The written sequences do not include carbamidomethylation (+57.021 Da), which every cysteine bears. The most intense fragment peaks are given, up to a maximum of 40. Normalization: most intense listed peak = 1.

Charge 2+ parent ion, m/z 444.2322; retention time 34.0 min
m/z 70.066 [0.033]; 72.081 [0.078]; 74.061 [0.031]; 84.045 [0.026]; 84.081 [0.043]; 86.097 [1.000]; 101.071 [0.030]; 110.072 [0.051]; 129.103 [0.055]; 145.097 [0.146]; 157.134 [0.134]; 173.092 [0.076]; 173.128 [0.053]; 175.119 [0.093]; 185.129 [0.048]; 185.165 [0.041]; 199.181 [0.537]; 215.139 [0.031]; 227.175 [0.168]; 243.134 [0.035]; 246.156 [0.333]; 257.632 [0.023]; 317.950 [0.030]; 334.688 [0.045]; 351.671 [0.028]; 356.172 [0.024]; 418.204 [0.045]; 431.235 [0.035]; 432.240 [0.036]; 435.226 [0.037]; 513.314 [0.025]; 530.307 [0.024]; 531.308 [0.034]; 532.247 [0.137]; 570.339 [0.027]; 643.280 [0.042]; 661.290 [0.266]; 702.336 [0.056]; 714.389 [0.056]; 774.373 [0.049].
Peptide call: LLENGDAR
Assignment confidence: firm
Modified residues: none
Chemical formula: C36H62N12O14
Calculated monoisotopic mass: 886.4508 Da
Explained intensity: 69%
Bond coverage: 6 of 7
Source protein: Uncharacterized PhzA/B-like protein PA3332 (PA3332, Q9HYR3)
Protein positions: 13-20
Residues the ladder does not order: G5-D6
Explained peaks: 84.045 is imm(E-H2O), 86.097 is imm(L/I), 175.119 is y1, 199.181 is a2, 215.139 is LE-CO internal, 227.175 is b2, 243.134 is LE internal, 246.156 is y2, 418.204 is y4, 435.226 is precursor-H2O++, 532.247 is y5, 643.280 is y6-H2O, 661.290 is y6, 774.373 is y7

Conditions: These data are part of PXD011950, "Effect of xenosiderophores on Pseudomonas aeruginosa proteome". Derived from Pseudomonas aeruginosa PAO1. Recorded for this sample: strain: PAO1; material: cell lysate; medium: iron-starvation medium. Peptides were generated by digestion with trypsin. Instrument used: Q Exactive.